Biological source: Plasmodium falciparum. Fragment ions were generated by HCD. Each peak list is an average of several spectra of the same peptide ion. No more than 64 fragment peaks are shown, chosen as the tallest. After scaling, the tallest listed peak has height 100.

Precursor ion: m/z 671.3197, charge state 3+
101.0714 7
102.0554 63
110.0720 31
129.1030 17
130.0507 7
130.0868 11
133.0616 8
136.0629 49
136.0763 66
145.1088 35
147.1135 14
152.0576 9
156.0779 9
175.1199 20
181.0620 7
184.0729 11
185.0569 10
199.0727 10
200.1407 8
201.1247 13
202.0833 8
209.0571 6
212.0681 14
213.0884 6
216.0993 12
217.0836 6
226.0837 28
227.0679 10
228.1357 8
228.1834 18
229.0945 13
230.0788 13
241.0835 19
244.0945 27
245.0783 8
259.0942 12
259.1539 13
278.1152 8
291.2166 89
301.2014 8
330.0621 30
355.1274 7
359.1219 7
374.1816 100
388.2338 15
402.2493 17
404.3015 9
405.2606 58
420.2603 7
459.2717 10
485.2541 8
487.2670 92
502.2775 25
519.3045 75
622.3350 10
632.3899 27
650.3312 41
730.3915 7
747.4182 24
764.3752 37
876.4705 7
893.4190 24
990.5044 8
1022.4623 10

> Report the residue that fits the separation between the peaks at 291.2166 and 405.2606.
For a gap of 114.0440, the match is asparagine (N), with residue mass 114.0429.

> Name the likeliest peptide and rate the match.
[iTRAQ4plex]-NDIYNEENEDINNK[iTRAQ4plex], 99%

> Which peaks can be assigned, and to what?
Imm-E at 102.0554, Imm-Y at 136.0763, cleaved tag at 145.1088, int. IN-CO at 200.1407, int. NE-CO at 216.0993, int. ED-CO at 217.0836, int. NE-H2O at 226.0837, int. ED-H2O at 227.0679, int. IN at 228.1357, int. NN at 229.0945, int. EE-H2O at 241.0835, int. NE at 244.0945, int. ED at 245.0783, int. EE at 259.0942, b1 at 259.1539, int. YN at 278.1152, y1 at 291.2166, int. NED at 359.1219, b2 at 374.1816, y2-NH3 at 388.2338, y2 at 405.2606, a3 at 459.2717, b3 at 487.2670, y3-NH3 at 502.2775, y3 at 519.3045, a4 at 622.3350, y4 at 632.3899, b4 at 650.3312, y5-NH3 at 730.3915, y5 at 747.4182, b5 at 764.3752, b6 at 893.4190, y7 at 990.5044, b7 at 1022.4623

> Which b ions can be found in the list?
b1, b2, b3, b4, b5, b6 and b7.